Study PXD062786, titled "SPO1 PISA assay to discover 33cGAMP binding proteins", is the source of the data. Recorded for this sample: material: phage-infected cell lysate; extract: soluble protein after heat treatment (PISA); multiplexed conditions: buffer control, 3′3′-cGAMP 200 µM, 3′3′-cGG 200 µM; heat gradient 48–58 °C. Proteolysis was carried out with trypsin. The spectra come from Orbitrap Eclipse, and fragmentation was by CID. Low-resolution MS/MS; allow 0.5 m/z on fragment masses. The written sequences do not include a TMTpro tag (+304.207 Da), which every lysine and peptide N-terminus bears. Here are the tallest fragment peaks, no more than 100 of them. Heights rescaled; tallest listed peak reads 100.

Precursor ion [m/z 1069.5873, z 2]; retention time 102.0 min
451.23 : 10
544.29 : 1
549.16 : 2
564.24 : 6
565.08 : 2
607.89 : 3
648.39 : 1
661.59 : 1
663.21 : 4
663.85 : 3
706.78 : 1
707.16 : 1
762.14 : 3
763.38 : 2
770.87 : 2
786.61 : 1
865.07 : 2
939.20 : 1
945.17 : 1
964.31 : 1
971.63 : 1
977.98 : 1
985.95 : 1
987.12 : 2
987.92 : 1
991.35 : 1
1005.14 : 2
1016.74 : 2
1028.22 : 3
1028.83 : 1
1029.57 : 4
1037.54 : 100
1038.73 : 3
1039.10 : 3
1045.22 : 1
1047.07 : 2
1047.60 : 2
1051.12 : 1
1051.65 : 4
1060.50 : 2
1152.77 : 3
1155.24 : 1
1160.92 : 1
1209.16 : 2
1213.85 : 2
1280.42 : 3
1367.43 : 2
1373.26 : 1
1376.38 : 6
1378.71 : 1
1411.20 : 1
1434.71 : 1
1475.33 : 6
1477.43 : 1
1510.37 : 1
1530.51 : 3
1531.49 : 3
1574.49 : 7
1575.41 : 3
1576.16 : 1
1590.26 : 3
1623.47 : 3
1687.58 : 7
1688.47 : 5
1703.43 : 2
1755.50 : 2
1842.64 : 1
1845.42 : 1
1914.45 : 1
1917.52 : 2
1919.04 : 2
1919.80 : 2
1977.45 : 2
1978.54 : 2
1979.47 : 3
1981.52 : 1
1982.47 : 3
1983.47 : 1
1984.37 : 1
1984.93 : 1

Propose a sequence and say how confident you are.
M[Oxidation]GVYSQSTSDVVIK (high, 99%)

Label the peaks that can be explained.
y1 = 451.23, y2 = 564.24, y3 = 663.21, y4 = 762.14, y9 = 1280.42, y11 = 1530.51, b3 = 607.89, b10 = 1376.38, b11 = 1475.33, b12 = 1574.49, b13 = 1687.58, y2 isotope = 565.08, y11 isotope = 1531.49, b12 isotope = 1575.41, b13 isotope = 1688.47

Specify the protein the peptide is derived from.
Gp19.1 (19.1, B6V2R2), residues 412 to 425.